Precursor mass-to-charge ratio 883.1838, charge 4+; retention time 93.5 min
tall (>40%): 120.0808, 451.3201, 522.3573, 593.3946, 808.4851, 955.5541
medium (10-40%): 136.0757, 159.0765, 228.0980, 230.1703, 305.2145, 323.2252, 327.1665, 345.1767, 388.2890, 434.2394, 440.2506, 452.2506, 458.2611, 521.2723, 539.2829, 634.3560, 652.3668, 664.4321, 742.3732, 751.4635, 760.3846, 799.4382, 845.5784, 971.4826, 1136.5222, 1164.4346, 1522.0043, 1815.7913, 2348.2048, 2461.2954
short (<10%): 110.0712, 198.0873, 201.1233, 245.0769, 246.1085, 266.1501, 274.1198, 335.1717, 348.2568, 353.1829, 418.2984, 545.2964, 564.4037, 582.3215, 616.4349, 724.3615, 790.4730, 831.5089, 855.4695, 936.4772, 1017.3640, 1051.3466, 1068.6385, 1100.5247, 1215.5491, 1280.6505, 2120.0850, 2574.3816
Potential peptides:
  SASVLSSQPPASVSLFGDEDEEDNLFGSAAAK(+304.21)	90%
Precursor error: -0.2 ppm
Explained intensity: 64%
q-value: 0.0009
Observed mass: 3528.706 Da
Fragment matches:
immonium F: 120.08
b2: 159.08
int LS: 201.12
b3-18: 228.10
int DE: 245.08
b3: 246.11
int PPA: 266.15
tag ion: 305.21
b4-18: 327.17
b4: 345.18
int PPAS: 353.18
b5-18: 440.25
y1: 451.32
int PPASV: 452.25
b5: 458.26
y2: 522.36
int PPASVS: 539.28
b6: 545.30
y3: 593.39
y4: 664.43
b8-18: 742.37
y5: 751.46
b8: 760.38
y6-18: 790.47
y6: 808.49
b10-18: 936.48
y7: 955.55
y8: 1068.64
b14-18: 1280.65

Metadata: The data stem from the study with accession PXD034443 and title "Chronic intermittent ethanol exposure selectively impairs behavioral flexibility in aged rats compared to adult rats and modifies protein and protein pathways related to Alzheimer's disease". Species sampled: Rattus norvegicus. Recorded for this sample: material: hippocampus; time: young adult (8 weeks old at start); tmt mix: ethanol gavage and water gavage rats; fraction: 15. Digestion protease: trypsin. MS instrument: Q Exactive HF.